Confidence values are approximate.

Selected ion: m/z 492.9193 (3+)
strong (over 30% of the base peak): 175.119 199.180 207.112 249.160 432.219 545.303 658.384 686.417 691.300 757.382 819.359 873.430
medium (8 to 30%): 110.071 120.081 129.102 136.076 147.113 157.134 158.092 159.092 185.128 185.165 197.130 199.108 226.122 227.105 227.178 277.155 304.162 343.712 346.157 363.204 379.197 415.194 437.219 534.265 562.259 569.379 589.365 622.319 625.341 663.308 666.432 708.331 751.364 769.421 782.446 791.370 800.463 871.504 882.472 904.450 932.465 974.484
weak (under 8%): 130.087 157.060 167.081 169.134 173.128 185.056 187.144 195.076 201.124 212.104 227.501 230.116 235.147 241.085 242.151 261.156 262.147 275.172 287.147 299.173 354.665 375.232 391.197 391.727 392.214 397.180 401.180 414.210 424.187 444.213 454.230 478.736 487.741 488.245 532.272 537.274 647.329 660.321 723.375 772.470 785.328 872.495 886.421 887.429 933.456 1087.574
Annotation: 545.303 -> y4 | 432.219 -> y3 | 819.359 -> b6 | 175.119 -> y1 | 691.300 -> b5 | 658.384 -> y5 | 304.162 -> y2 | 562.259 -> b4 | 120.081 -> F immonium | 904.450 -> a7 | 932.465 -> b7 | 415.194 -> y3-NH3 | 791.370 -> a6 | 769.421 -> y6-NH3 | 663.308 -> a5 | 346.157 -> b5²⁺ | 158.092 -> y1-NH3 | 534.265 -> a4 | 414.210 -> y3-H2O | 401.180 -> b6-H2O²⁺ | 287.147 -> b2-NH3
Peptide: FREEEQLLQER - 0.99
Precursor mass error: -0.5 ppm; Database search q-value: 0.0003; Precursor neutral mass: 1475.736 Da

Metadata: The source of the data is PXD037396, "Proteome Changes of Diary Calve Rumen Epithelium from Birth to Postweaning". Species: Bos taurus. Conditions of this sample: strain: Holstein; material: rumen epithelium. Proteins were cut into peptides with trypsin. Precursors were fragmented using HCD; instrument: Q Exactive HF.